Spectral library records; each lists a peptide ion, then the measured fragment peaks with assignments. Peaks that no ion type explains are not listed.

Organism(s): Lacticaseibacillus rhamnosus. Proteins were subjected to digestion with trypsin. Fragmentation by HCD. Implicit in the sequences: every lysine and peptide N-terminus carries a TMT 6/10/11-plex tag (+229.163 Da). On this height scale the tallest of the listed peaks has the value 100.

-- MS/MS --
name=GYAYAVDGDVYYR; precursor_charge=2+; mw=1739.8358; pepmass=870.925
(136.075, 30) [imm. Y],
(158.092, 9) [y1-NH3],
(175.119, 53) [y1],
(230.170, 31) [whole tag],
(287.192, 11) [b1],
(321.155, 23) [y2-NH3],
(422.260, 20) [a2],
(450.255, 35) [b2],
(484.218, 11) [y3-NH3],
(501.247, 10) [y3],
(521.291, 44) [b3],
(600.315, 100) [y4],
(684.355, 40) [b4],
(755.396, 40) [b5],
(772.361, 96) [y6],
(854.457, 14) [b6],
(969.488, 51) [b7],
(986.455, 13) [y8],
(1057.490, 12) [y9],
(1141.533, 68) [b9],
(1220.553, 25) [y10],
(1240.599, 25) [b10],
(1403.667, 11) [b11]
Conf.: firm